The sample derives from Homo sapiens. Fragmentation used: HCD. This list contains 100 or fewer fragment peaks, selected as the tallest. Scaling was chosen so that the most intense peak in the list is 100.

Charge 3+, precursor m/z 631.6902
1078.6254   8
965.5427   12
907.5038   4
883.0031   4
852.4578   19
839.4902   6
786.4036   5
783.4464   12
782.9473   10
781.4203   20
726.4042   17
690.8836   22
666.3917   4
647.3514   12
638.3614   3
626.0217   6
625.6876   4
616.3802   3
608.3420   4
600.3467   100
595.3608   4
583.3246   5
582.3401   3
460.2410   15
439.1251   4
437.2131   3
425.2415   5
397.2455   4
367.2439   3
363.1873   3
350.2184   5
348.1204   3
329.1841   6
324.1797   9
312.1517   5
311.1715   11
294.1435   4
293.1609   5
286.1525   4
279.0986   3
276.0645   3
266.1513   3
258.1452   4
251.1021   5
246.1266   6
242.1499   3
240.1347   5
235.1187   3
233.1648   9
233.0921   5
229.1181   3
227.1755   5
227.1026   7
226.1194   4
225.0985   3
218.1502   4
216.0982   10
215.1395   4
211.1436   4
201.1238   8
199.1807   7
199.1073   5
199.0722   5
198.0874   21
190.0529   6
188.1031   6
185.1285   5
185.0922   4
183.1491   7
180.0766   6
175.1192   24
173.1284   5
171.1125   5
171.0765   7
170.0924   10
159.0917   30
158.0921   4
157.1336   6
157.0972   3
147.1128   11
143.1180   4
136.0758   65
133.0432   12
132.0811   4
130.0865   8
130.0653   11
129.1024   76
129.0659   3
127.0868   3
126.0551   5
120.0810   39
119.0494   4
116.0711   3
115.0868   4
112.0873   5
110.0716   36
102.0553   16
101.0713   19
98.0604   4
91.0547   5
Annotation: y1 at 175.1192, y5 at 600.3467, y7 at 786.4036, y12²⁺ at 690.8836, y13²⁺ at 726.4042, y14²⁺ at 782.9473, y15²⁺ at 839.4902, y16²⁺ at 883.0031, b2 at 216.0982, b3 at 329.1841, y1-NH3 at 158.0921, y2-NH3 at 286.1525, y5-H2O at 582.3401, y5-NH3 at 583.3246, b2-H2O at 198.0874, b2-NH3 at 199.0722, b3-H2O at 311.1715, b3-NH3 at 312.1517, b4-NH3 at 425.2415, b12-H2O²⁺ at 638.3614, a1 at 101.0713, a2 at 188.1031, parent-H2O³⁺ at 625.6876, parent-NH3³⁺ at 626.0217, PLR internal at 367.2439, PLRLD internal at 595.3608, PLRLDA internal at 666.3917, immonium R-NH3 at 112.0873, y14²⁺ M+1 at 783.4464
Candidates:
1. QSLLAPLRLDADPSLQR | very strong
Elemental formula: C82H141N25O26 | Error: +0.4 ppm | Intensity explained: 34% | Source protein: Keratin, type II cytoskeletal 7 (KRT7, P08729) | Residues: 70-86 | Taxon: Homo sapiens | Stretches of unproven order: P6-D10, A11-D12, P13-Q16